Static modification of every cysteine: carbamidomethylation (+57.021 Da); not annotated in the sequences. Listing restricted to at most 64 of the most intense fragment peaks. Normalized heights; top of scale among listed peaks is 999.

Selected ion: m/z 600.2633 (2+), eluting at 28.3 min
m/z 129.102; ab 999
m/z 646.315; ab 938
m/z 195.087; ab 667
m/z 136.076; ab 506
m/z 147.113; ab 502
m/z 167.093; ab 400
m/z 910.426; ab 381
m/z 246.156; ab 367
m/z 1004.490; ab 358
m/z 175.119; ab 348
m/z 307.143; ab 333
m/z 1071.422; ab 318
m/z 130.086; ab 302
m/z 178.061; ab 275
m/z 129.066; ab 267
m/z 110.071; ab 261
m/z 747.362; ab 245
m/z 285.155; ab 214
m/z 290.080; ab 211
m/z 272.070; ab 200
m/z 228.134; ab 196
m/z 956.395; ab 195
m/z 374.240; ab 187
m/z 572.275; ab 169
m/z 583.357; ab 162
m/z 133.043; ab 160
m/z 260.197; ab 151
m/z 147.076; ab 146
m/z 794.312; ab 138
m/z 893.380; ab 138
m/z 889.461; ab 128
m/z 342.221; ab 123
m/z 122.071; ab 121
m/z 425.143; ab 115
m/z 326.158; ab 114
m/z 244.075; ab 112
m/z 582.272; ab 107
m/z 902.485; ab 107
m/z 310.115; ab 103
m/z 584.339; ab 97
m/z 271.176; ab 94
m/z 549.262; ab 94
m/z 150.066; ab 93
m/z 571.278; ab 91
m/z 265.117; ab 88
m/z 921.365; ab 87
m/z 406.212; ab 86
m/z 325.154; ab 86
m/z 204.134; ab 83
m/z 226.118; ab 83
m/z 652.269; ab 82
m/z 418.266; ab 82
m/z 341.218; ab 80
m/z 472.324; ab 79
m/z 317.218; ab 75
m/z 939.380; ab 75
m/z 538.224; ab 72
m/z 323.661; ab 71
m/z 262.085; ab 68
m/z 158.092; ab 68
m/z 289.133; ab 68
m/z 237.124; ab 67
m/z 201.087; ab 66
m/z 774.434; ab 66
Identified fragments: 147.113 y1, 307.143 y2, 406.212 y3, 956.395 y8, 1071.422 y9, 794.312 b7, 893.380 b8, 129.102 y1-H2O, 130.086 y1-NH3, 289.133 y2-H2O, 226.118 b2-H2O, 133.043 Imm-C(cam)
Match: KDGGFCEVCK (0.99)
PTMs: only the fixed ones; Chemical formula: C49H78N14O17S2; Calculated monoisotopic mass: 1198.5111 Da; Mass error: +0.8 ppm; Intensity explained: 26%; Protein match: Prosaposin (PSAP, P26779); Organism: Bos taurus; Stretches of unproven order: G3-E7

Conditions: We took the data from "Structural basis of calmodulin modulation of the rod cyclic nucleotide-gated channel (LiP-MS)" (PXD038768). The sample derives from Bos taurus. Rod outer segments in LiP buffer, calmodulin titration, 5 min proteinase K or water, boiled, deoxycholate, TCEP/iodoacetamide, trypsin/Lys-C, C18 cleanup; Easy-nLC 1200 C18 120 min gradient, Orbitrap Exploris 480, 41-window DIA; pooled DDA for library. Cleaved with trypsin. The measurements used Orbitrap Exploris 480 as the mass spectrometer and HCD for fragmentation.